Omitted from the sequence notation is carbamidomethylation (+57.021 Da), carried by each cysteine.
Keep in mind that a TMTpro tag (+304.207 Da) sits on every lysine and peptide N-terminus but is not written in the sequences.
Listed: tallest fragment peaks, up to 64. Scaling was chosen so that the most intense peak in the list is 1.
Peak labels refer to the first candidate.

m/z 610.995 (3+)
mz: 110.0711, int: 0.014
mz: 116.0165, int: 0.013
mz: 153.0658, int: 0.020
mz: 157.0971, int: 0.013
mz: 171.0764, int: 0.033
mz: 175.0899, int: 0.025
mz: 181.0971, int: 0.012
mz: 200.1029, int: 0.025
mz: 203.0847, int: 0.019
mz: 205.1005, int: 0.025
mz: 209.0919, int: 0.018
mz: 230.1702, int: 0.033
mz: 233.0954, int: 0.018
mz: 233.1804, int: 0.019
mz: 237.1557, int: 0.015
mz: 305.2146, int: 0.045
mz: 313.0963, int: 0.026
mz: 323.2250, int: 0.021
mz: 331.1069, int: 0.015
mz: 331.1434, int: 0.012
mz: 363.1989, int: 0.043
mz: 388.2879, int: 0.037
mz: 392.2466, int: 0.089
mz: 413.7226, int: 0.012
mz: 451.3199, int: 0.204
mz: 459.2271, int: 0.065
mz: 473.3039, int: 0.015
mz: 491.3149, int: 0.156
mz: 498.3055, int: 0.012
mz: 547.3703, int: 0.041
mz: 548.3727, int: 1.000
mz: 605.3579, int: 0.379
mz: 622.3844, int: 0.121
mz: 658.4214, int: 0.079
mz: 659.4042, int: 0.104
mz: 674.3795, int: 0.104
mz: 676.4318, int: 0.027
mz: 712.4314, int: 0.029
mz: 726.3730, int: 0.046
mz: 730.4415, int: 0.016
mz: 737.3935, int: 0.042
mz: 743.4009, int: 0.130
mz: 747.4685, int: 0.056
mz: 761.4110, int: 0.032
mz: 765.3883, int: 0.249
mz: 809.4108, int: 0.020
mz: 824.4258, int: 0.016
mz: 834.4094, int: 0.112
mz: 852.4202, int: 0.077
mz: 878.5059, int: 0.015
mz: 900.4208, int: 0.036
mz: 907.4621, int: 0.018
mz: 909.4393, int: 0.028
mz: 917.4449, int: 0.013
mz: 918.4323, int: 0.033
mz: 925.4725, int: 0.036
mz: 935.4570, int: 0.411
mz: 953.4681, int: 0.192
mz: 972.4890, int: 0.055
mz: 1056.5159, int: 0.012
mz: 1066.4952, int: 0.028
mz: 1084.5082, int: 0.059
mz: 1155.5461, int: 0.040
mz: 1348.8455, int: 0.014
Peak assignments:
- 548.3727: y2
- 935.4570: b6-H2O
- 605.3579: b3
- 765.3883: b4
- 451.3199: y1
- 953.4681: b6
- 491.3149: b2
- 834.4094: b5-H2O
- 659.4042: y3-NH3
- 392.2466: b1
- 658.4214: y3-H2O
- 852.4202: b5
- 1084.5082: b7
- 747.4685: y4
- 305.2146: tag ion
- 737.3935: a4
- 1155.5461: b8
- 925.4725: a6
- 1066.4952: b7-H2O
- 676.4318: y3
- 175.0899: int. MA-CO
- 205.1005: int. TM-CO
- 200.1029: int. AQ
- 203.0847: int. MA
- 233.0954: int. TM
- 824.4258: a5
- 730.4415: y4-NH3
- 473.3039: b2-H2O
- 878.5059: y5
- 331.1434: int. MAQ
- 1056.5159: a7
Possible peptides:
* SVNCSTMAQPK	99%
Chemical formula: C64[13C]14H133N17[15N]4O24S2 | Backbone bonds with an ion: 10 of 10 | Protein: Septin-7 (Septin7, Q9WVC0) | Taxon: Rattus norvegicus | Observed mass: 1829.963 Da | Order not fixed by the main ion series: none

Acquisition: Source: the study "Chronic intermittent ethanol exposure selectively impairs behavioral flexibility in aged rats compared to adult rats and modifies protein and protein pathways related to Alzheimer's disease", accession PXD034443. The sample material stems from Rattus norvegicus. The sample: material: hippocampus; time: aged (70 weeks old at start); tmt mix: ethanol gavage and water gavage rats; fraction: 6. Enzymatic digestion was performed using trypsin. The instrument used was Q Exactive HF.